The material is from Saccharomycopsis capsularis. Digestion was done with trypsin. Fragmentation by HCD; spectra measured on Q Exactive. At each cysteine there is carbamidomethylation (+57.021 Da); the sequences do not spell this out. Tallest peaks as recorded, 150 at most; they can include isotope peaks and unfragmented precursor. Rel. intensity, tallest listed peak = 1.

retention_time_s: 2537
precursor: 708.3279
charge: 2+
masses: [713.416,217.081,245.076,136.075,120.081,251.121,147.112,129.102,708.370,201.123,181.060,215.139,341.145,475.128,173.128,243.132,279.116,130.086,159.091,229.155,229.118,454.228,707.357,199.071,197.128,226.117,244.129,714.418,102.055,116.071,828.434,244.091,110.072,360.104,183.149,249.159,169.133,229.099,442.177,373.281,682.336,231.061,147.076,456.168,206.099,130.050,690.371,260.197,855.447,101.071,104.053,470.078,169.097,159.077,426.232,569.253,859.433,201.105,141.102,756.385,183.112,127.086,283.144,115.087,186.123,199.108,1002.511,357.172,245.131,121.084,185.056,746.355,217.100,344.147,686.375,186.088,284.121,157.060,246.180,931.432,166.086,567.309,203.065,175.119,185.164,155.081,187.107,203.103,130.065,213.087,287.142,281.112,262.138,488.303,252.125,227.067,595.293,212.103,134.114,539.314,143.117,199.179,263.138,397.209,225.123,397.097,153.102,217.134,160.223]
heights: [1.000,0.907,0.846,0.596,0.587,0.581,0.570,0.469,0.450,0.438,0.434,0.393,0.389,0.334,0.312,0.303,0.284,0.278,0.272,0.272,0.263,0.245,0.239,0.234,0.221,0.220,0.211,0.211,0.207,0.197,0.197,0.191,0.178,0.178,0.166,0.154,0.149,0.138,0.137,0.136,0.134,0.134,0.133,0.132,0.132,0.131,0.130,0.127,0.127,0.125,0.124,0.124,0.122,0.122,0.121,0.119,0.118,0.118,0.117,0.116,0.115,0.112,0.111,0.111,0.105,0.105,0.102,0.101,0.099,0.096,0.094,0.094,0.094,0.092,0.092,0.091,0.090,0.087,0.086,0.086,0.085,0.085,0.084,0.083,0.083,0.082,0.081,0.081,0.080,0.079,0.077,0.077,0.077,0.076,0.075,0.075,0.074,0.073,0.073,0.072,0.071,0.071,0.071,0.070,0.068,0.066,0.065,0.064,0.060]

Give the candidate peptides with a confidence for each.
DEDDLDPQDLLK
Estimated confidence: 0.99

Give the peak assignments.
| m/z | ion |
|---|---|
| 101.071 | Q immonium |
| 102.055 | E immonium |
| 129.102 | y1-H2O |
| 130.086 | y1-NH3 |
| 147.112 | y1 |
| 217.081 | a2 |
| 227.067 | b2-H2O |
| 245.076 | b2 |
| 260.197 | y2 |
| 341.145 | internal DPQ |
| 360.104 | b3 |
| 373.281 | y3 |
| 454.228 | internal LDPQ |
| 456.168 | internal DPQD |
| 475.128 | b4 |
| 488.303 | y4 |
| 567.309 | internal PQDLL |
| 713.416 | y6 |
| 714.418 | y6 13C |
| 828.434 | y7 |